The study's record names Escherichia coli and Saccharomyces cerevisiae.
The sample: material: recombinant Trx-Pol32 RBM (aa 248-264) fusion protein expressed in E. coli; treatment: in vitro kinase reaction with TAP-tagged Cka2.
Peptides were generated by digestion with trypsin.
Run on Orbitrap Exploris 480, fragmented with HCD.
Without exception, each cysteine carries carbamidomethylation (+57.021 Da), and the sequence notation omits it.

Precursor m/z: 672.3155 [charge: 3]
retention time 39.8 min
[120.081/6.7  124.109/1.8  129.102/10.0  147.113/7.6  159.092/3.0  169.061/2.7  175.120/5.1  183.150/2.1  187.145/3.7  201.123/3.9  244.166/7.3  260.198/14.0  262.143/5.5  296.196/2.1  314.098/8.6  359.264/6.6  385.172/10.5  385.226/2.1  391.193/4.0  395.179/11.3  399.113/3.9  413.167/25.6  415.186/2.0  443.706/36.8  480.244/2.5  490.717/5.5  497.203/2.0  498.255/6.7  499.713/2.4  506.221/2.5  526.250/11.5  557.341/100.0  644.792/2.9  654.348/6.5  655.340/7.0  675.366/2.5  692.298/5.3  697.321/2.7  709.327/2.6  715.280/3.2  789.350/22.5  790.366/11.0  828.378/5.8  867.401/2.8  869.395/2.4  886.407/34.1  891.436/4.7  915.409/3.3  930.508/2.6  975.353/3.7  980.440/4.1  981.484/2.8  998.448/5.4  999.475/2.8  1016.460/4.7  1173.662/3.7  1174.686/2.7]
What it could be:
- MPYAHDISTLPPWDESR	very strong
Mods: none | Formula: C90H131N23O28S | Theoretical neutral mass: 2013.9255 Da | Mass error: -0.4 ppm | Explained intensity: 33% | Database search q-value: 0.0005 | Species: Escherichia coli
Fragment ions:
[120.081/6.7(?)  124.109/1.8(?)  129.102/10.0(?)  147.113/7.6(?)  159.092/3.0(imm. W)  169.061/2.7(?)  175.120/5.1(y1)  183.150/2.1(?)  187.145/3.7(?)  201.123/3.9(?)  244.166/7.3(?)  260.198/14.0(?)  262.143/5.5(?)  296.196/2.1(?)  314.098/8.6(?)  359.264/6.6(?)  385.172/10.5(?)  385.226/2.1(?)  391.193/4.0(y3)  395.179/11.3(y6(2+))  399.113/3.9(?)  413.167/25.6(?)  415.186/2.0(?)  443.706/36.8(y7(2+))  480.244/2.5(?)  490.717/5.5(?)  497.203/2.0(?)  498.255/6.7(?)  499.713/2.4(?)  506.221/2.5(y4)  526.250/11.5(?)  557.341/100.0(?)  644.792/2.9(?)  654.348/6.5(?)  655.340/7.0(?)  675.366/2.5(?)  692.298/5.3(y5)  697.321/2.7(?)  709.327/2.6(?)  715.280/3.2(b6)  789.350/22.5(y6)  790.366/11.0(?)  828.378/5.8(b7)  867.401/2.8(?)  869.395/2.4(y7-NH3)  886.407/34.1(y7)  891.436/4.7(?)  915.409/3.3(b8)  930.508/2.6(?)  975.353/3.7(?)  980.440/4.1(?)  981.484/2.8(y8-H2O)  998.448/5.4(b9-H2O)  999.475/2.8(y8)  1016.460/4.7(b9)  1173.662/3.7(?)  1174.686/2.7(?)]